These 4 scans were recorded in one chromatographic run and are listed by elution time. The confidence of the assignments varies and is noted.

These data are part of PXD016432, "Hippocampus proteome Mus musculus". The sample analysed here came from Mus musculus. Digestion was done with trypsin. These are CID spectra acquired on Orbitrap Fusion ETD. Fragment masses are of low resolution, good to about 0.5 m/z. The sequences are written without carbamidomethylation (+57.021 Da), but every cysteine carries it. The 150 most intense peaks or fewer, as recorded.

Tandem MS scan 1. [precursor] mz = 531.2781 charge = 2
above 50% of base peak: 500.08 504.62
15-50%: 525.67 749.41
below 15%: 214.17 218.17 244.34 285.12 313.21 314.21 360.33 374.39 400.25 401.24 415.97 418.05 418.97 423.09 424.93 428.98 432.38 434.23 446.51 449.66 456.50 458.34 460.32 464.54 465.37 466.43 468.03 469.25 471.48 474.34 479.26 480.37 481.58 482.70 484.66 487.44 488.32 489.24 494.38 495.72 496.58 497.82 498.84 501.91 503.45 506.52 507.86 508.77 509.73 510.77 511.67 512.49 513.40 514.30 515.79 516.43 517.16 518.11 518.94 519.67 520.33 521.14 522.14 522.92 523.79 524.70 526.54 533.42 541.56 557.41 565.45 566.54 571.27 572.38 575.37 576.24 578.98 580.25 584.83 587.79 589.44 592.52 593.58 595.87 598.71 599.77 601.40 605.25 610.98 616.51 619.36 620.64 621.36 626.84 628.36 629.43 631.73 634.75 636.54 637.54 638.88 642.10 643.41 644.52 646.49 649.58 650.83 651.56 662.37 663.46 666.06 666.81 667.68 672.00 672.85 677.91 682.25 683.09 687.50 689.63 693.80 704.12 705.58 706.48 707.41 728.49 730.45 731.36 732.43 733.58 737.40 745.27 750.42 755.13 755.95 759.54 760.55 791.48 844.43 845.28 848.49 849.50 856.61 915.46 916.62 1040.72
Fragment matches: b2 = 214.17, b3 = 313.21, b4 = 400.25, b4 isotope = 401.24, parent-H2O^2+ = 522.14, y6 = 662.37, y6 isotope = 663.46, y7 = 749.41, y7 isotope = 750.42, y8 = 848.49, y8 isotope = 849.50, b9 = 915.46, b9 isotope = 916.62
Call: [+43.0058]-GLVSSDELAK (high)
From protein: Spectrin alpha chain, non-erythrocytic 1 (Sptan1, P16546); Residues: 1360-1369; Organism: Mus musculus; Precursor neutral mass: 1060.542 Da; Stretches of unproven order: G1-L2, S5-A9

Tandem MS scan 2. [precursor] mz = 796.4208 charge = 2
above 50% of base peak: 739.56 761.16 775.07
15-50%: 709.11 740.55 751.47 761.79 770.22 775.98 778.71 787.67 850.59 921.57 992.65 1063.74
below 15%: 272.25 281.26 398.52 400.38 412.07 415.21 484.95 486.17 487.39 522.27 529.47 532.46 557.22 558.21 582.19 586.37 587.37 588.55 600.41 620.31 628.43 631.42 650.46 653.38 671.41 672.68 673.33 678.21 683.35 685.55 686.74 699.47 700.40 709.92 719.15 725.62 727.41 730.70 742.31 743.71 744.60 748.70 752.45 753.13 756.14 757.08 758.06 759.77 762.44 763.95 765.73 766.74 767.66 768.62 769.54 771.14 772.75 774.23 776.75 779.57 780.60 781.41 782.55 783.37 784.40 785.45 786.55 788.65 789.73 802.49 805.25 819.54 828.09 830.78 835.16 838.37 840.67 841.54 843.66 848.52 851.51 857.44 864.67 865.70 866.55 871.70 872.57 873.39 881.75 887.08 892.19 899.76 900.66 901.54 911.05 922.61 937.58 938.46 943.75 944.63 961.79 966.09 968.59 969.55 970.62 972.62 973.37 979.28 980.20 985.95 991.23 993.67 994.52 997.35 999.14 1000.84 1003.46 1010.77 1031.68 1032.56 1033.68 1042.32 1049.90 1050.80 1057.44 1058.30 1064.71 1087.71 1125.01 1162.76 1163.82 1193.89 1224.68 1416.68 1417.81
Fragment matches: y2 = 272.25, b3-H2O = 281.26, y3 = 400.38, y4 = 487.39, b6 = 600.41, y5 = 650.46, b7-H2O = 653.38, b7 = 671.41, y14^2+ = 739.56, b8 = 742.31, y6 = 751.47, y6 isotope = 752.45, parent-H2O^2+ = 787.67, b9 = 841.54, y7 = 850.59, y7 isotope = 851.51, y8 = 921.57, y8 isotope = 922.61, y9 = 992.65, y9 isotope = 993.67, y10 = 1063.74, y10 isotope = 1064.71, y11 = 1162.76, y11 isotope = 1163.82, b14 = 1417.81
Call: [+43.0058]-APSMVAAAVTYSKPR (moderate)
Precursor neutral mass: 1590.827 Da

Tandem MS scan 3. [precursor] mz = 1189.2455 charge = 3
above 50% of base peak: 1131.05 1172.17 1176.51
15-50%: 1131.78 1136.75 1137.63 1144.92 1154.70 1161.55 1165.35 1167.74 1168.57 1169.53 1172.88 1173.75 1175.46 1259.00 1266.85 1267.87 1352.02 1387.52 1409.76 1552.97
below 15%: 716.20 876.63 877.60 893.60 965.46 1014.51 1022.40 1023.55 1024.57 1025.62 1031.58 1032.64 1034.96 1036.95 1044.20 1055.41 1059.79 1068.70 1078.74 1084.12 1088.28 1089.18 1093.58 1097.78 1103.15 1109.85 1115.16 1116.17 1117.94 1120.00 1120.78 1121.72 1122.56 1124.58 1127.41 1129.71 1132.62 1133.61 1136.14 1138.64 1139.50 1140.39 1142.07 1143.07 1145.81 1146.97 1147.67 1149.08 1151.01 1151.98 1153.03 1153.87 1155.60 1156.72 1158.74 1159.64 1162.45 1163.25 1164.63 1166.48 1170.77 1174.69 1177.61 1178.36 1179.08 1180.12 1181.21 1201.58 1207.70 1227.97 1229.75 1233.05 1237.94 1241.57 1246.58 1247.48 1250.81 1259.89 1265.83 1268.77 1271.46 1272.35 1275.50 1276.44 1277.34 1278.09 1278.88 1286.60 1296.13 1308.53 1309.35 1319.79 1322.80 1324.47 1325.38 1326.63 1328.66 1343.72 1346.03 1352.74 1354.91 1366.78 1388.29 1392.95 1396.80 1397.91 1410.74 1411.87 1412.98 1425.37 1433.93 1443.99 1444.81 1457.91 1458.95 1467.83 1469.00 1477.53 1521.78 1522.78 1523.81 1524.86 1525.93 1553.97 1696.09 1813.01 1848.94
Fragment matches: y8 = 1023.55, y30^3+ = 1127.41, y9 or y20-NH3^2+ = 1136.75, b11 = 1164.63, y21^2+ = 1201.58, y10 = 1207.70, y22^2+ = 1259.00, y23^2+ = 1308.53, y24^2+ = 1352.02, y12 = 1409.76, y12 isotope = 1410.74, y13 = 1522.78, y13 isotope = 1523.81, y28^2+ = 1552.97
Call: EGFQGCLASVDLN[+0.9840]GRLPDLISDALFCNGQIER (very low)
Precursor neutral mass: 3564.715 Da

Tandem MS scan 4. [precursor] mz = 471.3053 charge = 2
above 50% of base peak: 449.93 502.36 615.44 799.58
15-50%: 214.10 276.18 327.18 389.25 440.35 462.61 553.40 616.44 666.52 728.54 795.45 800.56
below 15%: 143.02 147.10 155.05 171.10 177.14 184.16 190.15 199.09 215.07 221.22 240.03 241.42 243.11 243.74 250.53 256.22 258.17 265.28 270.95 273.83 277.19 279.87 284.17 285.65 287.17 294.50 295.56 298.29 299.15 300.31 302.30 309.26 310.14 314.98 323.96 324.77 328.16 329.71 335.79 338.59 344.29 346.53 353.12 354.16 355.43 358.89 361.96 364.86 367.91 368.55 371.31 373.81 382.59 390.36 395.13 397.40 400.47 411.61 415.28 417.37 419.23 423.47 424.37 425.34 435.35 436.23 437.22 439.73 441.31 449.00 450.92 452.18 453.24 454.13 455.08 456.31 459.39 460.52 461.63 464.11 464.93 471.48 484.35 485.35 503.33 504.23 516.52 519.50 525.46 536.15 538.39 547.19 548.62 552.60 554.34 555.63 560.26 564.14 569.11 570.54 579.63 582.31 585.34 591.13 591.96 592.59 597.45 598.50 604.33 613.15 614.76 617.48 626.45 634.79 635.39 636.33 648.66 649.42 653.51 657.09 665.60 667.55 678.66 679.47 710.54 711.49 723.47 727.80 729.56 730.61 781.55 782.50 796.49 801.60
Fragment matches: b1 = 143.02, y1 = 147.10, b2 = 214.10, y2-H2O = 258.17, y2 = 276.18, b3 = 327.18, y3 = 389.25, y3 isotope = 390.36, b4 = 440.35, b4 isotope = 441.31, parent-H2O^2+ = 462.61, y4-H2O = 484.35, y4-H2O isotope = 485.35, y4 = 502.36, y4 isotope = 503.33, b5 = 553.40, b5 isotope = 554.34, y5-H2O = 597.45, y5-H2O isotope = 598.50, y5 = 615.44, y5 isotope = 616.44, b6 = 666.52, b6 isotope = 667.55, y6-H2O = 710.54, y6-H2O isotope = 711.49, y6 = 728.54, y6 isotope = 729.56, y7-H2O = 781.55, y7-H2O isotope = 782.50, b7 = 795.45, b7 isotope = 796.49, y7 = 799.58, y7 isotope = 800.56
Call: [+43.0058]-VALLLLEK (high)
Precursor neutral mass: 940.596 Da; Stretches of unproven order: none